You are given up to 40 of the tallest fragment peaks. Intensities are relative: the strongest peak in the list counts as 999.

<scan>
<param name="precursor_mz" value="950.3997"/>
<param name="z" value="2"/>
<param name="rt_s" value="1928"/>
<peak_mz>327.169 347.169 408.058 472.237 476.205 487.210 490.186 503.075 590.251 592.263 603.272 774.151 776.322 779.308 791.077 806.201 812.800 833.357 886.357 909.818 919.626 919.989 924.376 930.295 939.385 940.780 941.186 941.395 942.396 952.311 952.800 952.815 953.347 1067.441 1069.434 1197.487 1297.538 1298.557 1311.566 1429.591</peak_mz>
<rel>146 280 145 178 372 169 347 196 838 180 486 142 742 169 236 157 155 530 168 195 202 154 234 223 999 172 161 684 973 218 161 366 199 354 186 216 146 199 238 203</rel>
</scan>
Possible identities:
* LTEMQTEQYWNEGDR | 99%
PTMs: none; Formula: C80H118N22O30S; Monoisotopic mass: 1898.8105 Da; Precursor error: -13.5 ppm; Explained intensity: 46%
Annotated peaks:
ion	m/z
y3	347.169
y4	476.205
y5	590.251
y6	776.322
y7	939.385
y8	1067.441
y10	1297.538
b5	603.272
b7	833.357
parent-H2O++	941.395
internal QTEQ	487.210

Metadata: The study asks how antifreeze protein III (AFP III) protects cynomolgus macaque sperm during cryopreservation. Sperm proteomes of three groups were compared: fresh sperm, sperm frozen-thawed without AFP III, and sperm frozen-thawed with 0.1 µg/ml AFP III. Experimental condition: organism: Macaca fascicularis; material: sperm. Protein digestion was performed with trypsin. Measured on timsTOF Pro.